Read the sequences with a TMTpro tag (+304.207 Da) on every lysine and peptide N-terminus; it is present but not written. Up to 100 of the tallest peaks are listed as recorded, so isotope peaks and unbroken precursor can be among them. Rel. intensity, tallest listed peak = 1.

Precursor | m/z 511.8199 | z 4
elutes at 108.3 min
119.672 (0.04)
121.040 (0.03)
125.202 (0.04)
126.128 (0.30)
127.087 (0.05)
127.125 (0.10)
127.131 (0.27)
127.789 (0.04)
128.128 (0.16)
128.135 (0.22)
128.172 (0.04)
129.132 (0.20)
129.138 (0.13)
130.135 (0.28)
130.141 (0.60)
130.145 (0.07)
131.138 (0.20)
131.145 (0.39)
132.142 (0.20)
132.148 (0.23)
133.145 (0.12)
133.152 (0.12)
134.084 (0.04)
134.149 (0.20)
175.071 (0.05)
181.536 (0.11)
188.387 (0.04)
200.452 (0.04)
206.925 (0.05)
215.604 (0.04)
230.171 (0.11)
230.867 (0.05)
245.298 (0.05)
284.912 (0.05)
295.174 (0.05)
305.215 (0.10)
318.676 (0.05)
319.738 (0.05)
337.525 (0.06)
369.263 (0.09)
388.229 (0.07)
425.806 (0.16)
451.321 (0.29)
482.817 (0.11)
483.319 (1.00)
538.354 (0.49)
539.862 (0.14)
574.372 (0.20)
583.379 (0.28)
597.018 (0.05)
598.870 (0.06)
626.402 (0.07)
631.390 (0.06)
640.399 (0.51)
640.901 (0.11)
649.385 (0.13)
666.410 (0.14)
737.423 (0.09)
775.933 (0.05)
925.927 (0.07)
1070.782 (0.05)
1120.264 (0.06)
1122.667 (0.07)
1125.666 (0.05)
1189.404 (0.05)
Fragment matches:
483.319	b3^2
130.141	tag reporter
640.399	b6^2
538.354	y2
131.145	tag reporter
126.128	tag reporter
451.321	y1
130.135	tag reporter
583.379	b5^2
127.131	tag reporter
132.148	tag reporter
128.135	tag reporter
574.372	b5-18^2
132.142	tag reporter
134.149	tag reporter
131.138	tag reporter
129.132	tag reporter
128.128	tag reporter
425.806	b2^2
539.862	b4^2
666.410	y3
649.385	y3-17
129.138	tag reporter
133.152	tag reporter
133.145	tag reporter
640.901	b6^2+i
305.215	cleaved tag
127.125	tag reporter
369.263	b1^2
130.145	tag reporter
631.390	b6-18^2
Sequences that fit: {"KLDLSNVQSK": "99%"}
Mods: only the fixed ones
Formula: C72[13C]21H161N17[15N]6O26
Monoisotopic mass: 2043.2510 Da
Precursor neutral mass: 2043.250 Da

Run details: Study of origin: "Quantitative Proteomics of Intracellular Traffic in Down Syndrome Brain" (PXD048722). The sample is from Mus musculus. Sample conditions: strain: Ts65Dn x B6C3F1 offspring; material: cerebral cortex synaptic fraction; extract: Triton-insoluble synaptic fraction. Enzymatic digestion was performed using trypsin. Data acquired on Orbitrap Fusion.